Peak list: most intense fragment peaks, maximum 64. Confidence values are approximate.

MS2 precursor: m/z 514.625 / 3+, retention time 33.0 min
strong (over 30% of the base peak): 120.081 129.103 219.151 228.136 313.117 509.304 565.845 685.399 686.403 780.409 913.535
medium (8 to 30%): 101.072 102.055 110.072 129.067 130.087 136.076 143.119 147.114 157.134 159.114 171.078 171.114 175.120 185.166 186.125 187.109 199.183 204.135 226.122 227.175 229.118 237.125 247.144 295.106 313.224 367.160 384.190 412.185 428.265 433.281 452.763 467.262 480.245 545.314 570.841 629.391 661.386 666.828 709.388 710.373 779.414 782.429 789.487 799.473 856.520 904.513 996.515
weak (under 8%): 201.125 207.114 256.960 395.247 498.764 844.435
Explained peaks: 129.103: y1-H2O, 509.304: y9++, 313.117: b3, 565.845: y10++, 147.114: y1, 384.190: a4, 452.763: y8++, 130.087: y1-NH3, 904.513: y8, 412.185: b4, 661.386: y6, 101.072: immonium Q, 171.078: a2, 433.281: y4, 295.106: b3-H2O, 996.515: b9, 789.487: y7, 395.247: y7++, 498.764: b9++
Candidates:
1) [Gln->pyro-Glu]-QSNVLLDKDITGKK	0.98
Formula: C67H116N18O23
Monoisotopic mass: 1540.8461 Da
Backbone bonds with an ion: 9 of 13
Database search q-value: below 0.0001
Protein match: Small ribosomal subunit protein mS29 (RSM23, Q01163)
Species: Saccharomyces cerevisiae
Observed mass: 1540.853 Da
Order not shown by the fragments: Q1-N3, T11-K13

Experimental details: Sample species: Saccharomyces cerevisiae. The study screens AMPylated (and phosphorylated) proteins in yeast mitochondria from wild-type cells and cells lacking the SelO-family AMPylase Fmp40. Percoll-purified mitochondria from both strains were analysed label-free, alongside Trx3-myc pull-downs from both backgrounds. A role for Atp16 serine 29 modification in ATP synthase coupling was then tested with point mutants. Sample details: material: mitochondria; genotype: wild type; method: Orbitrap Exploris 480, DDA positive mode. Peptides were produced with trypsin as the protease. Frag. method: HCD.